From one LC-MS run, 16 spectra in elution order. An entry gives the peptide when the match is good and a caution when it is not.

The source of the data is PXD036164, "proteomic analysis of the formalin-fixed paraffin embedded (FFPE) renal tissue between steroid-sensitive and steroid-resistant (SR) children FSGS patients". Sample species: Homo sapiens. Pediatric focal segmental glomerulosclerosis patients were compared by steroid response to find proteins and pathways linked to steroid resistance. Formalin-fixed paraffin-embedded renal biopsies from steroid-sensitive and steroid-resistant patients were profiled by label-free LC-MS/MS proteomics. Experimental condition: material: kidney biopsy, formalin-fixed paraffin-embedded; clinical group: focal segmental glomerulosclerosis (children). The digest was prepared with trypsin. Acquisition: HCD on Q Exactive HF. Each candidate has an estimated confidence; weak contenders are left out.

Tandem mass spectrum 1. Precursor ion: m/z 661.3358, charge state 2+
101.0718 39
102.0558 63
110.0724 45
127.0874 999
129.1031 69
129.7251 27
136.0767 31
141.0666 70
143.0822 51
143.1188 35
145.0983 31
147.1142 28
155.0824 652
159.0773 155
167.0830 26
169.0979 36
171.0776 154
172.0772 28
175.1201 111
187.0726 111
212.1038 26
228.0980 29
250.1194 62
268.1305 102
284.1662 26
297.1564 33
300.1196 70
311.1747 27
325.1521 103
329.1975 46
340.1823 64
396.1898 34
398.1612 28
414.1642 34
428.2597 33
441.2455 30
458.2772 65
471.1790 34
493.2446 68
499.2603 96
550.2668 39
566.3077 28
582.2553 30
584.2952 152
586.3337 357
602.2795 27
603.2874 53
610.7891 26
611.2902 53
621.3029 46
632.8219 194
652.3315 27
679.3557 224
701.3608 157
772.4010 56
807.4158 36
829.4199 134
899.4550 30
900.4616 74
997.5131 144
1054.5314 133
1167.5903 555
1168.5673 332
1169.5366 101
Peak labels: no assignments
Match: no reliable match

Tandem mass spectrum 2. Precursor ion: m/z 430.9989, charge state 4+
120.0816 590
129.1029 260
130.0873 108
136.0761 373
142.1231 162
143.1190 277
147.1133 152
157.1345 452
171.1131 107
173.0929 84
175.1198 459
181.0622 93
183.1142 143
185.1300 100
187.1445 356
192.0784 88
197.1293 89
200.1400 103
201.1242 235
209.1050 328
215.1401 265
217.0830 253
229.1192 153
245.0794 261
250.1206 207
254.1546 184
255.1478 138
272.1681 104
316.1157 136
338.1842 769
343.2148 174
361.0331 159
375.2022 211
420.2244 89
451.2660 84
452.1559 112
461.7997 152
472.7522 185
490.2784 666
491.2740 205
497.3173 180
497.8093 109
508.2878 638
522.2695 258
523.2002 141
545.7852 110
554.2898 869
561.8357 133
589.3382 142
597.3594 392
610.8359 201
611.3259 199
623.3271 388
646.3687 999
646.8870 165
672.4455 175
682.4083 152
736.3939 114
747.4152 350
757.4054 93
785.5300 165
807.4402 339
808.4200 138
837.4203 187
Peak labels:
- 147.1133: y1
- 672.4455: y6
- 785.5300: y7
- 461.7997: y8^2+
- 497.3173: y9^2+
- 561.8357: y10^2+
- 597.3594: y11^2+
- 646.8870: y12^2+
- 682.4083: y13^2+
- 229.1192: b2
- 129.1029: y1-18
- 130.0873: y1-17
- 201.1242: a2
Match: LDEAVAEAHLGK[Methyl]LNVK
How sure: doubtful
Alternative assignments: nothing close

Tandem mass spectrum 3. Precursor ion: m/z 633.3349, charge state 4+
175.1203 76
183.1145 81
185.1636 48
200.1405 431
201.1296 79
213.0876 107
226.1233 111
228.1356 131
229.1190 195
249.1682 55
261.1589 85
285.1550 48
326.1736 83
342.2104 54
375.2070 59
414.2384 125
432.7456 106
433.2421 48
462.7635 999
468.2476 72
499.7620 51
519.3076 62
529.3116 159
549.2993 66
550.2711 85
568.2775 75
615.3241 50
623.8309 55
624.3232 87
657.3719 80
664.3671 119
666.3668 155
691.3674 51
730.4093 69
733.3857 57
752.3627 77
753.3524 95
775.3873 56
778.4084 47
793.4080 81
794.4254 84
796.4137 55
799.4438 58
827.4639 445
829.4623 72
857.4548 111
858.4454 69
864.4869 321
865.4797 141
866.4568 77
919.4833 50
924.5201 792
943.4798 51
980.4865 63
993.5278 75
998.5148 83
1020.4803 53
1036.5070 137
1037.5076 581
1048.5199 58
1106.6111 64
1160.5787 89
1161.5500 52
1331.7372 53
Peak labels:
- 175.1203: y1
- 529.3116: y5
- 657.3719: y6
- 794.4254: y7
- 998.5148: y9
- 499.7620: y9^2+
- 549.2993: y10^2+
- 691.3674: y13^2+
- 919.4833: b7
- 1048.5199: b8
- 414.2384: y4-18
- 980.4865: y9-18
- 733.3857: y14-17^2+
Match: LYEK[Methyl]LEEETGQVVGFHQPGSIR
How sure: doubtful
Alternative assignments: LYE[Methyl]KLEEETGQVVGFHQPGSIR, doubtful; LYEKLEE[Methyl]ETGQVVGFHQPGSIR, doubtful; LYEKLE[Methyl]EETGQVVGFHQPGSIR, doubtful

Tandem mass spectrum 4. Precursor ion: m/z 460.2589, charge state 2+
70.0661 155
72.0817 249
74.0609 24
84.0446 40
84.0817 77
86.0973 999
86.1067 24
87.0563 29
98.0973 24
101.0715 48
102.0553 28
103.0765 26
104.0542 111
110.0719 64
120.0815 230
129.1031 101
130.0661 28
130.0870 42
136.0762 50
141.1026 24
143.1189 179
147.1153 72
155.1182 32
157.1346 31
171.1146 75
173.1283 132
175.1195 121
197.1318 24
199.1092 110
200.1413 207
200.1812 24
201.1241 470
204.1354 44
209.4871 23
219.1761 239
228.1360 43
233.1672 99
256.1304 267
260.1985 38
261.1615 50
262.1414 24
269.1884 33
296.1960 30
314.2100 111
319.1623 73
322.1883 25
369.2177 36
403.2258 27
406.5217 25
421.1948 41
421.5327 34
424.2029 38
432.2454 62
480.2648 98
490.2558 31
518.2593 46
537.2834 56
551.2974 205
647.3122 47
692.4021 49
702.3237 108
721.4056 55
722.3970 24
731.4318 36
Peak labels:
- 175.1195: y1
- 322.1883: y2
- 480.2648: y4
- 551.2974: y5
- 721.4056: y7
- 199.1092: b2
- 256.1304: b3
- 369.2177: b4
- 171.1146: a2
- 228.1360: a3
- 72.0817: Imm-V
- 74.0609: Imm-T
- 86.0973: Imm-L/I
- 120.0815: Imm-F
Match: [Formyl]-AVGLAGTFR
How sure: fairly confident
Alternative assignments: nothing close
Calculated mass: 918.4923 Da
Explained intensity: 43%
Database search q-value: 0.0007

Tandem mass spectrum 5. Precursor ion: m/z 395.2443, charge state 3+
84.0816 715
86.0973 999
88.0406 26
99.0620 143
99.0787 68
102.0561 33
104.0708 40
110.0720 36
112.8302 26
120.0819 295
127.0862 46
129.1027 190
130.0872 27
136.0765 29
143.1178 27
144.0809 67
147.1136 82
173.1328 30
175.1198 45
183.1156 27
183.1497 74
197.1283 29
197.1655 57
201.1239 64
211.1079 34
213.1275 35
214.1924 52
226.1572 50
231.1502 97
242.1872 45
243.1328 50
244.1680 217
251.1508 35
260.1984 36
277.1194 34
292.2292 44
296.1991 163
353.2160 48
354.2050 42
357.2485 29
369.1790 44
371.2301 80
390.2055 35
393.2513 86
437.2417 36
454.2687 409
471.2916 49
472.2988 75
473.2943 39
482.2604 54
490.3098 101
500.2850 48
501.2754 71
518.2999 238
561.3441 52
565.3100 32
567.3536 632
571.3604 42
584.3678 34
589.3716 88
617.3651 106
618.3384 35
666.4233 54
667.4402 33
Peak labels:
- 147.1136: y1
- 244.1680: y2
- 357.2485: y3
- 454.2687: y4
- 567.3536: y5
- 666.4233: y6
- 242.1872: b2
- 371.2301: b3
- 518.2999: b4
- 617.3651: b5
- 129.1027: y1-18
- 130.0872: y1-17
- 226.1572: y2-18
- 437.2417: y4-17
- 353.2160: b3-18
- 354.2050: b3-17
- 500.2850: b4-18
- 501.2754: b4-17
- 214.1924: a2
- 589.3716: a5
- 183.1156: int. LN[Ammonia-loss]-28
- 211.1079: int. LN[Ammonia-loss]
- 243.1328: int. IE
- 277.1194: int. EF
- 390.2055: int. IEF
- 84.0816: Imm-K-17
- 86.0973: Imm-L/I
- 102.0561: Imm-E
- 120.0819: Imm-F
Match: KIEFVLN[Ammonia-loss]LPK
How sure: leaning
Alternative assignments: nothing close

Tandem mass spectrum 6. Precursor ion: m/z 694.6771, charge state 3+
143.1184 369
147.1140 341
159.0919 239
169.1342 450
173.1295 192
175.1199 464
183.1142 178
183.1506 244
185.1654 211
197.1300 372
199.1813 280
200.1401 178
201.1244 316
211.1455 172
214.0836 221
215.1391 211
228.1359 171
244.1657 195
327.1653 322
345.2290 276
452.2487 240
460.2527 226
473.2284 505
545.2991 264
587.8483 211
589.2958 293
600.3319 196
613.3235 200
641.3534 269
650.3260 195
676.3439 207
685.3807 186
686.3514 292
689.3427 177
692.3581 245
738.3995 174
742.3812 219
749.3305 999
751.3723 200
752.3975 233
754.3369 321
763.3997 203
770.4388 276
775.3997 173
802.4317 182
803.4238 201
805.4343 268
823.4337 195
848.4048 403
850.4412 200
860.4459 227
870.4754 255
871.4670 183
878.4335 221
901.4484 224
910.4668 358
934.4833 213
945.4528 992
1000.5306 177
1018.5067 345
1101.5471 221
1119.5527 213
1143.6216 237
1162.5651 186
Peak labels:
- 175.1199: y1
- 345.2290: y3
- 460.2527: y4
- 589.2958: y5
- 749.3305: y6
- 848.4048: y7
- 945.4528: y8
- 473.2284: y8^2+
- 214.0836: b2
- 327.1653: b3
- 650.3260: b6
- 763.3997: b7
- 878.4335: b8
- 1018.5067: b10-18
- 1119.5527: b11-18
- 850.4412: a8
Match: [Formyl]-NALVSHLDGTTPVC[Carbamidomethyl]EDIGR
How sure: fairly confident
Alternative assignments: nothing close
Calculated mass: 2080.9848 Da
Explained intensity: 35%
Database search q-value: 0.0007

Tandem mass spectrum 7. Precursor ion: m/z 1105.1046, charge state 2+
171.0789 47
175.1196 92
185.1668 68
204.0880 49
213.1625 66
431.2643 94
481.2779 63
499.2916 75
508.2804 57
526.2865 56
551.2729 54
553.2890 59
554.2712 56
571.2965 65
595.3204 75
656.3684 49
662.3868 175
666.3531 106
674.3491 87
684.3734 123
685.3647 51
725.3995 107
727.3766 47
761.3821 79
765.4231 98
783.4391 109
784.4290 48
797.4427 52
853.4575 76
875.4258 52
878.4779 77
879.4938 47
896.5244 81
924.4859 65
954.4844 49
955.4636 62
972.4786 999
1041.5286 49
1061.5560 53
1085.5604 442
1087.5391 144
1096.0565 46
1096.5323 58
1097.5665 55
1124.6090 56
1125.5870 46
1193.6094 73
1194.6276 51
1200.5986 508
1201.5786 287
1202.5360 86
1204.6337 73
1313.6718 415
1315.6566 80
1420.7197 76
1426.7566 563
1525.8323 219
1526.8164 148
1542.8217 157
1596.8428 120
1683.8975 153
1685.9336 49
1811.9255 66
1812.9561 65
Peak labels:
- 431.2643: y4
- 674.3491: y7
- 761.3821: y8
- 875.4258: y9
- 972.4786: y10
- 1085.5604: y11
- 1200.5986: y12
- 1313.6718: y13
- 1426.7566: y14
- 1525.8323: y15
- 1596.8428: y16
- 1683.8975: y17
- 213.1625: b2
- 684.3734: b8
- 783.4391: b9
- 896.5244: b10
- 955.4636: y10-17
- 595.3204: b7-18
- 666.3531: b8-18
- 765.4231: b9-18
- 879.4938: b10-17
- 185.1668: a2
Match: LVGQGASAVLLDLPNSGGEAQAK[Methyl]
How sure: leaning
Alternative assignments: LVGQGASAVLLDLPNSGGE[Methyl]AQAK, doubtful

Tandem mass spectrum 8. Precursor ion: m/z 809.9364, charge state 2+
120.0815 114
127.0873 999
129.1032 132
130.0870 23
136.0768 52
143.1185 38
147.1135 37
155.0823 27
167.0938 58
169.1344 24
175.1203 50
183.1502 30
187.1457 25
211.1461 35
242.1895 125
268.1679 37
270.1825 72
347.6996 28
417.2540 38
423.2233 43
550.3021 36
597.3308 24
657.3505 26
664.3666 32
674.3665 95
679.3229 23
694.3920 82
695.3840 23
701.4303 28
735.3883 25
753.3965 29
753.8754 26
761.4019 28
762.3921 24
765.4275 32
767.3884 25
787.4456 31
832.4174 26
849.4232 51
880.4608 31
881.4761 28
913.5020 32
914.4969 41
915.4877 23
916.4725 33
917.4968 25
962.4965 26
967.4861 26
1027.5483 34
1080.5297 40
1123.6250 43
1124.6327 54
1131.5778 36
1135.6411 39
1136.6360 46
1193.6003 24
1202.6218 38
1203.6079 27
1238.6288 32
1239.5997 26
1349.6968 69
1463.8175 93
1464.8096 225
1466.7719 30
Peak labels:
- 175.1203: y1
- 674.3665: y6
- 787.4456: y7
- 916.4725: y8
- 1131.5778: y10
- 1202.6218: y11
- 1349.6968: y12
- 270.1825: b2
- 417.2540: b3
- 832.4174: b7
- 129.1032: a1
- 242.1895: a2
- 120.0815: Imm-F
Match: [Carbamidomethyl]-VLFASQEIPASPFR
How sure: tentative
Alternative assignments: nothing close

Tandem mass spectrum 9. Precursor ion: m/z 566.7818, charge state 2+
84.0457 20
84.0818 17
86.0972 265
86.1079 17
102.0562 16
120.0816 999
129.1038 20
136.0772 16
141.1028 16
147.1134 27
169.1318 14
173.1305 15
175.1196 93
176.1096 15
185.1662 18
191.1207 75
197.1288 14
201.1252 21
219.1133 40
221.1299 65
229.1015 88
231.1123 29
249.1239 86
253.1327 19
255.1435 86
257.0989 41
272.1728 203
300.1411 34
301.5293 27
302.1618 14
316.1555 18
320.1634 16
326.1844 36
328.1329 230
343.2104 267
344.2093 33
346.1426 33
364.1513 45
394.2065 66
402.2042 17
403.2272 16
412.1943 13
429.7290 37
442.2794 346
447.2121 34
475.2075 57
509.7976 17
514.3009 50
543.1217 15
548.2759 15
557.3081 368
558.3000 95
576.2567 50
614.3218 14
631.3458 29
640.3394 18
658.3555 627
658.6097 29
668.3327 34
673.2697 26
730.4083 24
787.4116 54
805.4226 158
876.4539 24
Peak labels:
- 175.1196: y1
- 272.1728: y2
- 343.2104: y3
- 442.2794: y4
- 557.3081: y5
- 658.3555: y6
- 805.4226: y7
- 876.4539: y8
- 257.0989: b2
- 328.1329: b3
- 475.2075: b4
- 576.2567: b5
- 255.1435: y2-17
- 326.1844: y3-17
- 640.3394: y6-18
- 787.4116: y7-18
- 394.2065: y7-18^2+
- 429.7290: y8-18^2+
- 673.2697: b6-18
- 229.1015: a2
- 300.1411: a3
- 191.1207: int. AF-28
- 219.1133: int. AF
- 221.1299: int. FT-28
- 231.1123: int. FT-18
- 249.1239: int. FT
- 320.1634: int. AFT
- 346.1426: int. FTD-18
- 364.1513: int. FTD
- 86.0972: Imm-L/I
- 120.0816: Imm-F
Match: C[Pyro-carbamidomethyl]LAFTDVAPR
How sure: leaning
Alternative assignments: nothing close

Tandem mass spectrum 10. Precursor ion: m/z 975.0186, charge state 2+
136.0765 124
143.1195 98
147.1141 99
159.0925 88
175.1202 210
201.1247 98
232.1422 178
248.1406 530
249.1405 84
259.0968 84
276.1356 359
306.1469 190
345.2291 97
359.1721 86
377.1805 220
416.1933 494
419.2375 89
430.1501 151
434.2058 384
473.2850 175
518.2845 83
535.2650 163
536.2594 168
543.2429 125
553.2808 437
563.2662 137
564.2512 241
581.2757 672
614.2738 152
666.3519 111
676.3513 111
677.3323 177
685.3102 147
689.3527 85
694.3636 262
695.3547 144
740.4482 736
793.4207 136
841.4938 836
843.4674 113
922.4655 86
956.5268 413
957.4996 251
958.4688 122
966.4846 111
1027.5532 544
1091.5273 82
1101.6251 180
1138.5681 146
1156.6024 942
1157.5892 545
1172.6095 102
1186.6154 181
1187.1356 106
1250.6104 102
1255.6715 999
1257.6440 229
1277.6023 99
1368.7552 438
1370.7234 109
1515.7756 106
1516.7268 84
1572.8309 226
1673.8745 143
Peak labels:
- 175.1202: y1
- 232.1422: y2
- 345.2291: y3
- 473.2850: y4
- 740.4482: y7
- 841.4938: y8
- 956.5268: y9
- 1027.5532: y10
- 1156.6024: y11
- 1255.6715: y12
- 1368.7552: y13
- 1572.8309: y15
- 1673.8745: y16
- 276.1356: b2
- 377.1805: b3
- 434.2058: b4
- 581.2757: b5
- 694.3636: b6
- 793.4207: b7
- 922.4655: b8
- 359.1721: b3-18
- 416.1933: b4-18
- 563.2662: b5-18
- 676.3513: b6-18
- 248.1406: a2
- 553.2808: a5
- 966.4846: prec-17^2+
- 306.1469: int. FTG
Match: [Carbamidomethyl]-AFTGFIVEADTPGIQIGR
How sure: doubtful
Alternative assignments: nothing close

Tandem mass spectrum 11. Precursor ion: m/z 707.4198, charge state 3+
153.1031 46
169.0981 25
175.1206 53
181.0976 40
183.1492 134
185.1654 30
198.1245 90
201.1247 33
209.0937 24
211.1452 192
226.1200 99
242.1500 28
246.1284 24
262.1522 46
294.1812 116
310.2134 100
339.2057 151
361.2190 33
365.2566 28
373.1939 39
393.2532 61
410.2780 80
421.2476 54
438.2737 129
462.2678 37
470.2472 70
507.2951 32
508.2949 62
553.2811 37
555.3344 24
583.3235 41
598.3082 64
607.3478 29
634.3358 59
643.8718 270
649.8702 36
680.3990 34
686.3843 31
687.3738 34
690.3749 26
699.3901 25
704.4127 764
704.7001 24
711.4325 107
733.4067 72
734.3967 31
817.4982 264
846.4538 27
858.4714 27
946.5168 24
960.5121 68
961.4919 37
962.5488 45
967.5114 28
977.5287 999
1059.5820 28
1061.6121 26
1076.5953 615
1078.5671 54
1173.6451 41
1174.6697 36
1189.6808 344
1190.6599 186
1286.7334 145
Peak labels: no assignments
Match: no reliable match

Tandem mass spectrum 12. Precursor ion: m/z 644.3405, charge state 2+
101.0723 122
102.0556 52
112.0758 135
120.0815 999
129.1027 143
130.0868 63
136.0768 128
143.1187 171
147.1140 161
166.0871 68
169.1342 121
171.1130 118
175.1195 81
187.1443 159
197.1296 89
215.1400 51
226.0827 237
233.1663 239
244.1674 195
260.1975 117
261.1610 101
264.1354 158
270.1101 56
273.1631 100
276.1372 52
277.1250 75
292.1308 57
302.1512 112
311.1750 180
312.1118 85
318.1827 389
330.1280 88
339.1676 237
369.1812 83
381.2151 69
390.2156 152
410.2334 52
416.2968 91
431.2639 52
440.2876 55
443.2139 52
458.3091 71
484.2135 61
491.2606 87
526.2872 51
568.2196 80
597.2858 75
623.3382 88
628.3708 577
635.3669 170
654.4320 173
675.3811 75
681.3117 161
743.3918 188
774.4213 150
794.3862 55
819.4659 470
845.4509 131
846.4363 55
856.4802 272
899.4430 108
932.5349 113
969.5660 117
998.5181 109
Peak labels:
- 147.1140: y1
- 390.2156: y3
- 774.4213: y7
- 845.4509: y8
- 330.1280: b3
- 443.2139: b4
- 129.1027: y1-18
- 130.0868: y1-17
Match: [Formyl]-VSDLAGLDVGWK
How sure: tentative
Alternative assignments: nothing close

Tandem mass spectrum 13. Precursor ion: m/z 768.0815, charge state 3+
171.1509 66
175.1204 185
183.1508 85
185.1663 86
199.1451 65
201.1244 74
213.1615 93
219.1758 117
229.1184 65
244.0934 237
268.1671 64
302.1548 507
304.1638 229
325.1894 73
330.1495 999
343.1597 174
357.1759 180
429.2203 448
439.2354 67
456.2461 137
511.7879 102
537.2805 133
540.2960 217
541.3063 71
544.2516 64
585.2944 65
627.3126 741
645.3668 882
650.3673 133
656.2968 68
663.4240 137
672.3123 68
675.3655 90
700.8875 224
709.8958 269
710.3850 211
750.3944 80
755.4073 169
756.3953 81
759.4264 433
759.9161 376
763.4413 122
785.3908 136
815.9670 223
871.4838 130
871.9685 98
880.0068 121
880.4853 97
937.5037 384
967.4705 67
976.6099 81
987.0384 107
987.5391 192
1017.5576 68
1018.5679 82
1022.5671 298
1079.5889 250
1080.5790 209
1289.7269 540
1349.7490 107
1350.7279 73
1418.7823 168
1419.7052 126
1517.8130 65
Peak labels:
- 175.1204: y1
- 304.1638: y2
- 627.3126: y5
- 755.4073: y6
- 1022.5671: y9
- 511.7879: y9^2+
- 1079.5889: y10
- 540.2960: y10^2+
- 1289.7269: y12
- 645.3668: y12^2+
- 1418.7823: y13
- 709.8958: y13^2+
- 1517.8130: y14
- 759.4264: y14^2+
- 815.9670: y15^2+
- 880.0068: y16^2+
- 937.5037: y17^2+
- 987.0384: y18^2+
- 330.1495: b3
- 429.2203: b4
- 544.2516: b5
- 672.3123: b6
- 785.3908: b7
- 700.8875: y13-18^2+
- 871.4838: y16-17^2+
- 302.1548: a3
- 185.1663: int. LV-28
- 201.1244: int. VE-28
- 213.1615: int. LV
- 229.1184: int. VE
- 244.0934: int. DQ
- 268.1671: int. PLG
- 325.1894: int. LGPG
- 357.1759: int. DQL
- 456.2461: int. LVDQ
- 987.5391: y18^2+ iso1
Match: [Formyl]-MGLVDQLVEPLGPGLKPPEER
How sure: leaning
Alternative assignments: nothing close

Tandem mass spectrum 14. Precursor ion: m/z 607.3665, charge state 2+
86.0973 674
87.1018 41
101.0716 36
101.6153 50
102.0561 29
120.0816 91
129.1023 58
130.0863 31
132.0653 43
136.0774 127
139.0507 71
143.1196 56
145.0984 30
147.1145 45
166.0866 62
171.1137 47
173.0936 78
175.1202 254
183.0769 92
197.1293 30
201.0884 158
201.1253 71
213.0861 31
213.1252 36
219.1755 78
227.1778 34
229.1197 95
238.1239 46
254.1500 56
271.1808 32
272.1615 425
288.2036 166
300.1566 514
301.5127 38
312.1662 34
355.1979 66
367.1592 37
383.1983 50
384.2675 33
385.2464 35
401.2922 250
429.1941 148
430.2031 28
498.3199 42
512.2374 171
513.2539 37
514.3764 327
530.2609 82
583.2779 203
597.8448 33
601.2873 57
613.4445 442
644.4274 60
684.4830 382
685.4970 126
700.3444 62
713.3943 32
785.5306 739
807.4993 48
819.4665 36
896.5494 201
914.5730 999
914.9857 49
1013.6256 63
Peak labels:
- 175.1202: y1
- 288.2036: y2
- 401.2922: y3
- 514.3764: y4
- 613.4445: y5
- 684.4830: y6
- 785.5306: y7
- 914.5730: y8
- 201.0884: b2
- 300.1566: b3
- 429.1941: b4
- 601.2873: b6
- 700.3444: b7
- 271.1808: y2-17
- 384.2675: y3-17
- 896.5494: y8-18
- 498.3199: y9-18^2+
- 183.0769: b2-18
- 512.2374: b5-18
- 583.2779: b6-18
- 102.0561: a1
- 173.0936: a2
- 272.1615: a3
- 143.1196: int. AV-28
- 171.1137: int. AV
- 201.1253: int. VE-28
- 227.1778: int. LL
- 229.1197: int. VE
- 385.2464: int. TAVL
- 86.0973: Imm-L/I
- 87.1018: Imm-L/I iso1
Match: [Formyl]-TAVETAVLLLR
How sure: fairly confident
Alternative assignments: nothing close
Calculated mass: 1212.7078 Da
Explained intensity: 80%
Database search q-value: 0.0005

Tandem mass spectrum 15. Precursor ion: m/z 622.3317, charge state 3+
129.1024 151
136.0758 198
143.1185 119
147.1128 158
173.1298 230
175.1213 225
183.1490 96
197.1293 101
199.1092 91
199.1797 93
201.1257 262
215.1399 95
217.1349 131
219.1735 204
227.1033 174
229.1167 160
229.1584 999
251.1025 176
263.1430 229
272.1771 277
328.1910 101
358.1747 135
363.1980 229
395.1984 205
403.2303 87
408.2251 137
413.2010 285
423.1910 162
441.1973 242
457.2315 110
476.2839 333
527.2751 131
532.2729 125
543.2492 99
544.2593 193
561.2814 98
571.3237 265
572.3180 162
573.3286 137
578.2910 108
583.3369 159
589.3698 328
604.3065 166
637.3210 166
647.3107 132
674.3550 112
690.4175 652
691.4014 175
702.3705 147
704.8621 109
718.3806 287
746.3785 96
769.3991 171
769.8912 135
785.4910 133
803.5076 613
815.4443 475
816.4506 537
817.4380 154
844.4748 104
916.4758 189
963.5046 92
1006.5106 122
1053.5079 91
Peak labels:
- 147.1128: y1
- 403.2303: y3
- 532.2729: y4
- 647.3107: y5
- 746.3785: y6
- 916.4758: y8
- 527.2751: y9^2+
- 704.8621: y12^2+
- 769.3991: y13^2+
- 229.1167: b2
- 328.1910: b3
- 457.2315: b4
- 1006.5106: b9
- 129.1024: y1-18
- 201.1257: a2
Match: [Formyl]-SLVEIIEHGLVDEQQK
How sure: leaning
Alternative assignments: nothing close

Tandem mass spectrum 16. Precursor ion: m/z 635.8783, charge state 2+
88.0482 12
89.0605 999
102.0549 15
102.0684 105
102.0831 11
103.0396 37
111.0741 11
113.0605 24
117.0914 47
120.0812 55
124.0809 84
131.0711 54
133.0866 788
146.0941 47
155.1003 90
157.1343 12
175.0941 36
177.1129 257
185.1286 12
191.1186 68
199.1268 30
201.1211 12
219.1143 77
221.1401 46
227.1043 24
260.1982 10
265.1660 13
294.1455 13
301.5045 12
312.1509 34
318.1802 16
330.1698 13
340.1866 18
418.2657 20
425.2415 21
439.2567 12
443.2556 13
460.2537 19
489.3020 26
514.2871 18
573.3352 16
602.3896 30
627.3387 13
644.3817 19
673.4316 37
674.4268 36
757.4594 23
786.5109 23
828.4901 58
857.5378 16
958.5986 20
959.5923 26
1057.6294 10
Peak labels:
- 460.2537: y4
- 573.3352: y5
- 644.3817: y6
- 757.4594: y7
- 828.4901: y8
- 330.1698: b3
- 443.2556: b4
- 514.2871: b5
- 627.3387: y6-17
- 312.1509: b3-18
- 425.2415: b4-18
- 201.1211: a2
- 102.0549: Imm-E
Match: [Formyl]-LSTIALALGVER
How sure: tentative
Alternative assignments: nothing close